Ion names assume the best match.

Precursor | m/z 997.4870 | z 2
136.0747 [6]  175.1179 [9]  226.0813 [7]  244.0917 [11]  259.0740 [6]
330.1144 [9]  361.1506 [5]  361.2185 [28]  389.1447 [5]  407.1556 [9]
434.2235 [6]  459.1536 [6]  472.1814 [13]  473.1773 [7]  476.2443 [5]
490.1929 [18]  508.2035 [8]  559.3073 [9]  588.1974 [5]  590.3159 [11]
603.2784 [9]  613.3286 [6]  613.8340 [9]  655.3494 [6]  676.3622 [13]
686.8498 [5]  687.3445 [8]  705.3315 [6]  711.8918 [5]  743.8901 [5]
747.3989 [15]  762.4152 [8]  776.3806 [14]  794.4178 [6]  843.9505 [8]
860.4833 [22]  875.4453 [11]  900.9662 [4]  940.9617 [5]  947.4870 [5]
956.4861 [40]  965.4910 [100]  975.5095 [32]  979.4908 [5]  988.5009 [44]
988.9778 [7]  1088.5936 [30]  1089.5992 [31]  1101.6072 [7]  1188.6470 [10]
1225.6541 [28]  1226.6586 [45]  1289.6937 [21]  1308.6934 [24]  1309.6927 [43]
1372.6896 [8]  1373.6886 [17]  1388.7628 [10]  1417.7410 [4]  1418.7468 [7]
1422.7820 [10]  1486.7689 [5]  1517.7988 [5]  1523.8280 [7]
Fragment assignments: 434.2235 [y4+], 590.3159 [y6+], 705.3315 [y7+], 776.3806 [y8+], 875.4453 [y9+], 1101.6072 [y11+], 1188.6470 [y12+], 1289.6937 [y13+], 1388.7628 [y14+], 1517.7988 [y15+], 259.0740 [b2-H2O+], 330.1144 [b3-H2O+], 459.1536 [b4-H2O+], 588.1974 [b5-H2O+], 965.4910 [precursor-CH4SO++], 988.9778 [precursor-NH3++]
Suggested sequence: EM[Oxidation]AEEVTSILVADGVSAEK [fairly confident]
Mods: oxidation on M2 | Chemical formula: C83H140N20O34S | Theoretical neutral mass: 1992.9562 Da | Bonds covered: 10 of 18 | Taxon: Pisum sativum | Neutral mass: 1992.959 Da
Probable second peptide in the scan: ENYTIM[Oxidation]HLDLASLDSVR (2+, m/z 996.99): 175.1179 [y1+], 244.0917 [b2+], 361.2185 [y3+], 407.1556 [b3+], 476.2443 [y4+], 508.2035 [b4+], 676.3622 [y6+], 747.3989 [y7+], 860.4833 [y8+], 975.5095 [y9+], 1088.5936 [y10+], 1225.6541 [y11+], 1372.6896 [y12+]

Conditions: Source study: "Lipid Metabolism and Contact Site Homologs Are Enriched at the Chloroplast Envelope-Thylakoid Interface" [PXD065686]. Organism: Lathyrus oleraceus. The sample: material: chloroplast membrane fraction; extract: sucrose gradient membrane fraction, in-gel tryptic digest. Proteolysis was carried out with trypsin. The experiment used Orbitrap Eclipse as its mass spectrometer.